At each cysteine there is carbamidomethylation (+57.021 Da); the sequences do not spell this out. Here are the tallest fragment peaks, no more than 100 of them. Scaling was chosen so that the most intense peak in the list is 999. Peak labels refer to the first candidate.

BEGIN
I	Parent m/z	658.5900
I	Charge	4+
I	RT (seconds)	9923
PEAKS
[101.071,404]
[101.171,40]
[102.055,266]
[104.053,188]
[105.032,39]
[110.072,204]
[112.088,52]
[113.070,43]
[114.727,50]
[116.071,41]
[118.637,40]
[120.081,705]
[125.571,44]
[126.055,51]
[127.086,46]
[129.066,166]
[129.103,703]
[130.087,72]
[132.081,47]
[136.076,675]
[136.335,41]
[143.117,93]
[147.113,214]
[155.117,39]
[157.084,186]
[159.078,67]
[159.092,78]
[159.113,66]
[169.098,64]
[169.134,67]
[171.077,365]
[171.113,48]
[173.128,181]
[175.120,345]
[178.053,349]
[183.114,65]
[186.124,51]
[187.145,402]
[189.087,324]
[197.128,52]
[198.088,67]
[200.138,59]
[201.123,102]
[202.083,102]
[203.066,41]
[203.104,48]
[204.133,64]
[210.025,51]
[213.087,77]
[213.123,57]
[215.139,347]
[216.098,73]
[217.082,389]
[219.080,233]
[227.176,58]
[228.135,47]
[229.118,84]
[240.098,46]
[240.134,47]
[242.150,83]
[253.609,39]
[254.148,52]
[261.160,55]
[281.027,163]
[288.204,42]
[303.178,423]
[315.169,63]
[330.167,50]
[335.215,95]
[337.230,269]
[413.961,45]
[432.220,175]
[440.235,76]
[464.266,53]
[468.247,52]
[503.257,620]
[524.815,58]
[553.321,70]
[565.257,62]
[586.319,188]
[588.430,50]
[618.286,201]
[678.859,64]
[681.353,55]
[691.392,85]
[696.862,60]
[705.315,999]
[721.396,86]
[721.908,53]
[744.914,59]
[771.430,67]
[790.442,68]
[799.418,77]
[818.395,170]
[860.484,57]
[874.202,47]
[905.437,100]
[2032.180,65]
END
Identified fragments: 175.120 y1 +R; 303.178 y2 +Q; 432.220 y3 +E; 503.257 y4 +A; 618.286 y5 +D; 705.315 y6 +S; 818.395 y7 +I; 905.437 y8 +S; 217.082 b2 +SE; 330.167 b3 +I; 678.859 b12++; 799.418 b14++ +LQ; 189.087 a2; 315.169 ISN internal; 101.071 imm. Q; 102.055 imm. E; 112.088 imm. R-NH3
Proposed peptide: SEIDNVKKQISNLQQSISDAEQR picked at isotope +1 [probable, 85%]
Molecular formula: C108H184N34O42
Monoisotopic mass: 2629.3307 Da
Cleavages seen: 12 of 22
Protein match: Keratin, type II cytoskeletal 1 (KRT1, P04264)
Location: 410-432
Species: Homo sapiens
Precursor neutral mass: 2630.331 Da (M+1 peak)
Order not shown by the fragments: S1-E2, D4-N12, L13-Q14

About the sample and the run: Organism(s): Homo sapiens. PBMCs cultured untreated; cytoplasmic protein fraction isolated, digested and analysed by LC-MS/MS on a Q Exactive high-resolution mass spectrometer. Digested with trypsin. Fragmentation technique: HCD.